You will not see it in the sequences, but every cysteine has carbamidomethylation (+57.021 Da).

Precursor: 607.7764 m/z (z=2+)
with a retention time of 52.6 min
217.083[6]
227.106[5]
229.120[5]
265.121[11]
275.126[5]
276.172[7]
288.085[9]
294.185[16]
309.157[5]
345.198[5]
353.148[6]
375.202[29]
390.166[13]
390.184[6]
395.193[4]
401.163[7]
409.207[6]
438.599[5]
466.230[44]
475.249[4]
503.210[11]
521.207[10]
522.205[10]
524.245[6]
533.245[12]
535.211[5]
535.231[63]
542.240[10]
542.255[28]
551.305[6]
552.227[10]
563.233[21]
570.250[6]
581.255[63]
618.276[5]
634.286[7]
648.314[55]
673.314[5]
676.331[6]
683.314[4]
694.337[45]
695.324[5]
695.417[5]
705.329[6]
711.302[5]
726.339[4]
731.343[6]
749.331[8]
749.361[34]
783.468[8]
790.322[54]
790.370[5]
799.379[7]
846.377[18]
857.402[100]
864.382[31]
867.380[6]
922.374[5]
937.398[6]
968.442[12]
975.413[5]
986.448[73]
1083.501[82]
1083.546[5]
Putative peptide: MPEYIDGDFK
Match confidence: 0.99
Alternative assignments: none found
Chemical formula: C55H79N11O18S
Calculated monoisotopic mass: 1213.5325 Da
Precursor mass error: +4.7 ppm
Cleavages seen: 8 of 9
Neutral mass: 1213.538 Da
Peak labels: 294.185 (y2+); 409.207 (y3+); 466.230 (y4+); 581.255 (y5+); 694.337 (y6+); 857.402 (y7+); 986.448 (y8+); 1083.501 (y9+); 542.255 (y9++); 521.207 (b4+); 634.286 (b5+); 749.331 (b6+); 276.172 (y2-H2O+); 676.331 (y6-H2O+); 968.442 (y8-H2O+); 533.245 (y9-H2O++); 229.120 (internal ID); 288.085 (internal DGD); 390.166 (internal PEY); 618.276 (internal PEYID)

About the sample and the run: The proteins had been digested by trypsin. Instrument = timsTOF Pro.